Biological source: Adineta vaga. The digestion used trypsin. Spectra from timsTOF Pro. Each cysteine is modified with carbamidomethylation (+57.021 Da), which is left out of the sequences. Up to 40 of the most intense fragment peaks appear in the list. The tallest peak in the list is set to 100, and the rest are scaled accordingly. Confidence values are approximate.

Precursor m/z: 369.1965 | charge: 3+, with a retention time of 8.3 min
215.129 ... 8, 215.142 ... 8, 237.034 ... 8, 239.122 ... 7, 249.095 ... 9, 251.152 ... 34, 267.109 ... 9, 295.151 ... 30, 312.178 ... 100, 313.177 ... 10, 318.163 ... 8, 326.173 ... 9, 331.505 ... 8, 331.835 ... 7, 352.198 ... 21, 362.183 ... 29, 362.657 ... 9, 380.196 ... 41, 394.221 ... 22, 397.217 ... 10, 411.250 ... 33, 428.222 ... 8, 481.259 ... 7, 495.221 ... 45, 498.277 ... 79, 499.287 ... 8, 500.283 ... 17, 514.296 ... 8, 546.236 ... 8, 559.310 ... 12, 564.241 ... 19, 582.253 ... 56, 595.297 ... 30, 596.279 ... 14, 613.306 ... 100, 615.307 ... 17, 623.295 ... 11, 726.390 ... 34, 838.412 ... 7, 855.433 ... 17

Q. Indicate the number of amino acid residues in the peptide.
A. Length: 9 residues.

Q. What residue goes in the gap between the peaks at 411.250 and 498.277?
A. The gap is 87.027, which matches serine (S), residue mass 87.032.

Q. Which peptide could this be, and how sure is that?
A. {"LHEIDSVHR": "99%"}

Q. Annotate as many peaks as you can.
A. {"y2": 312.178, "y5": 613.306, "y4": 498.277, "int HEID": 495.221, "b3": 380.196, "b2": 251.152, "y6": 726.390, "y3": 411.250, "y5-H2O": 595.297, "y2-NH3": 295.151, "b3-H2O": 362.183, "y3-NH3": 394.221, "a3": 352.198, "y7": 855.433, "y5-NH3": 596.279, "int HE": 267.109, "y7++": 428.222, "y7-NH3": 838.412, "y4-NH3": 481.259}

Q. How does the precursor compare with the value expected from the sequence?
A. Using the theoretical m/z of 369.1965, one obtains an error of +0.1 ppm.

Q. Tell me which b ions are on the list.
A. b2 and b3.

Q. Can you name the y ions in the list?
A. y2, y3, y4, y5, y6 and y7.

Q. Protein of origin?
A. tRNA (guanine(37)-N1)-methyltransferase (EDS130_LOCUS19094, A0A814MZI4, Adineta ricciae), residues 173 to 181 (other genes whose proteins hold it: 2).